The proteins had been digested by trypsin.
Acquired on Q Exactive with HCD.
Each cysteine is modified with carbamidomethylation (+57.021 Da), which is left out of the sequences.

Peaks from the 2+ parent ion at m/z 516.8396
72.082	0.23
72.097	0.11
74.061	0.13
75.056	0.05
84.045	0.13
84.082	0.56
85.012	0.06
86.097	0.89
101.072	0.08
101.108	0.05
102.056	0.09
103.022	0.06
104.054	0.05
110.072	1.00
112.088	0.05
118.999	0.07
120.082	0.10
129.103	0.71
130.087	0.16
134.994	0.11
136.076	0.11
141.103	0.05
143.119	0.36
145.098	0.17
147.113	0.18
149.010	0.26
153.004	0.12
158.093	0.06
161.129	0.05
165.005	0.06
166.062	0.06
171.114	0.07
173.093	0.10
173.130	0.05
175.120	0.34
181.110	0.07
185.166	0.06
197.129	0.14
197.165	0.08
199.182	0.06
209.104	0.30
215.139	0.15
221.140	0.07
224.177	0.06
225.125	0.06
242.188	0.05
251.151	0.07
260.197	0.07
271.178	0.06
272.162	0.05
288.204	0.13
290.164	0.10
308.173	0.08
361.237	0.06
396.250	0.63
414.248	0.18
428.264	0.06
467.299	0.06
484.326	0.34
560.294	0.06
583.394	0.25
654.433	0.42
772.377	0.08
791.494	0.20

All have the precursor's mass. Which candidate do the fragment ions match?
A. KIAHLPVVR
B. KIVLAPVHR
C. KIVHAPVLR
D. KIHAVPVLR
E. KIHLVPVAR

Candidate D, KIHAVPVLR. b and y ions that find a matching peak: 5 for A, 4 for B, 6 for C, 8 for D and 6 for E.

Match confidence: 0.99
Peak identities: immonium V 72.082 | immonium K-NH3 84.082 | immonium L/I 86.097 | a1 101.108 | immonium H 110.072 | immonium R-NH3 112.088 | int(AV-CO) 143.119 | y1-NH3 158.093 | int(AV) 171.114 | y1 175.120 | int(HA-CO) 181.110 | int(VP) 197.129 | int(HA) 209.104 | b2-H2O 224.177 | b2 242.188 | int(IH) 251.151 | y2-NH3 271.178 | y2 288.204 | int(HAV) 308.173 | b3-H2O 361.237 | y7(2+) 396.250 | y4-NH3 467.299 | y4 484.326 | y5 583.394 | y6 654.433 | y7 791.494